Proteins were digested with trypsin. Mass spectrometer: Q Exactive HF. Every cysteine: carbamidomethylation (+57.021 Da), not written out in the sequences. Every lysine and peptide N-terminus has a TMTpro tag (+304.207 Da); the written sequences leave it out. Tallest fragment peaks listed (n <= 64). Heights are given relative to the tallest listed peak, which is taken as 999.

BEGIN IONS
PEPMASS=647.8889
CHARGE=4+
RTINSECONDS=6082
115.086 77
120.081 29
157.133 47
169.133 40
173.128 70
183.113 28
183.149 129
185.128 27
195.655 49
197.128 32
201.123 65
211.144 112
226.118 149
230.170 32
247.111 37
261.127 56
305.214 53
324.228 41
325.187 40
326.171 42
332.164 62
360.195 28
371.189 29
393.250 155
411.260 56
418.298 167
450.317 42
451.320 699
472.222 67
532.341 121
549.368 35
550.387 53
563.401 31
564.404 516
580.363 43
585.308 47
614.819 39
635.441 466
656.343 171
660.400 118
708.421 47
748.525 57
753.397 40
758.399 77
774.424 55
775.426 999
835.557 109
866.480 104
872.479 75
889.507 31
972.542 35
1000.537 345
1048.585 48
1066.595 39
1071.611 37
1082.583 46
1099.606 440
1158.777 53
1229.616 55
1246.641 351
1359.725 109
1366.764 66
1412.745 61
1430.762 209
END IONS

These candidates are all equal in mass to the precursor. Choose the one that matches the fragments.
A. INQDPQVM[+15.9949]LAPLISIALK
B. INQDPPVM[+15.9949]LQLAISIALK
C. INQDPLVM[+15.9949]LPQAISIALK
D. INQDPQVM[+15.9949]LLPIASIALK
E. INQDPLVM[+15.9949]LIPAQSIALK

Option A.

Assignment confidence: 99%
Annotation:
mz,ion
451.320,y1
564.404,y2
635.441,y3
748.525,y4
835.557,y5
1158.777,y8
418.298,b1
532.341,b2
660.400,b3
775.426,b4
872.479,b5
1000.537,b6
1099.606,b7
1246.641,b8
1359.725,b9
1430.762,b10
758.399,b4-NH3
1082.583,b7-NH3
1229.616,b8-NH3
1366.764,b10-CH4SO
1412.745,b10-H2O
972.542,a6
1071.611,a7
157.133,int(LA-CO)
173.128,int(IS-CO)
183.113,int(IS-H2O)
183.149,int(PL-CO)
185.128,int(LA)
201.123,int(IS)
211.144,int(PL)
226.118,int(PQ)
247.111,int(VM[+15.9949])
261.127,int(M[+15.9949]L)
324.228,int(PLI)
325.187,int(PQV)
332.164,int(M[+15.9949]LA)
360.195,int(VM[+15.9949]L)
411.260,int(PLIS)
472.222,int(PQVM[+15.9949])
585.308,int(PQVM[+15.9949]L)
656.343,int(PQVM[+15.9949]LA)
305.214,whole tag